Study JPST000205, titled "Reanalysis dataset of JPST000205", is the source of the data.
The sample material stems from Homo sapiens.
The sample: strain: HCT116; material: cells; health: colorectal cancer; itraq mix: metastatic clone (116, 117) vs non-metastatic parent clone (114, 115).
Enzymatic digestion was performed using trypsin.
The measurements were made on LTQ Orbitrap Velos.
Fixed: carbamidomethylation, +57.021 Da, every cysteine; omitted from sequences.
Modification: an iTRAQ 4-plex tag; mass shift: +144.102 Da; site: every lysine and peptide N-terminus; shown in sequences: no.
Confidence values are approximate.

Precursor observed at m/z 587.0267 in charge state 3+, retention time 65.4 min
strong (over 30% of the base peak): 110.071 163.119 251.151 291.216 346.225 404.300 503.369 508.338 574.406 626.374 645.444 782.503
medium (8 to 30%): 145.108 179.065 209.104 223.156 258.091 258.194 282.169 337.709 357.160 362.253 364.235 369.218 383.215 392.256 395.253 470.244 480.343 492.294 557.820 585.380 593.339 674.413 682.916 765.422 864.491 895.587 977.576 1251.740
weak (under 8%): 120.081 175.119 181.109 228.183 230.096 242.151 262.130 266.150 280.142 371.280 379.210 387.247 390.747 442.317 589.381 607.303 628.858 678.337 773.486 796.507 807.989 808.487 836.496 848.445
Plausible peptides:
1. HLLPCVIHAAVLK (confidence 99%)
Modifications: only the fixed ones
Molecular formula: C76[13C]6H139N21[15N]2O17S
Calculated monoisotopic mass: 1758.0582 Da
Precursor error: +0.0 ppm
Matched intensity: 78%
Cleavages seen: 11 of 12
Protein's organism: Homo sapiens
Observed mass: 1758.058 Da
Explained peaks:
m/z 291.216: y1
m/z 404.300: y2
m/z 503.369: y3
m/z 574.406: y4
m/z 645.444: y5
m/z 782.503: y6
m/z 895.587: y7
m/z 1251.740: y10
m/z 626.374: y10++
m/z 682.916: y11++
m/z 282.169: b1
m/z 395.253: b2
m/z 508.338: b3
m/z 765.422: b5
m/z 383.215: b5++
m/z 864.491: b6
m/z 977.576: b7
m/z 557.820: b8++
m/z 593.339: b9++
m/z 628.858: b10++
m/z 480.343: a3
m/z 836.496: a6
m/z 181.109: int. HA-CO
m/z 209.104: int. HA
m/z 223.156: int. IH-CO
m/z 230.096: int. PC-CO
m/z 242.151: int. AAV
m/z 251.151: int. IH
m/z 258.091: int. PC
m/z 280.142: int. HAA
m/z 357.160: int. PCV
m/z 379.210: int. HAAV
m/z 470.244: int. LPCV
m/z 607.303: int. PCVIH
m/z 678.337: int. PCVIHA
m/z 110.071: imm(H)
m/z 145.108: whole tag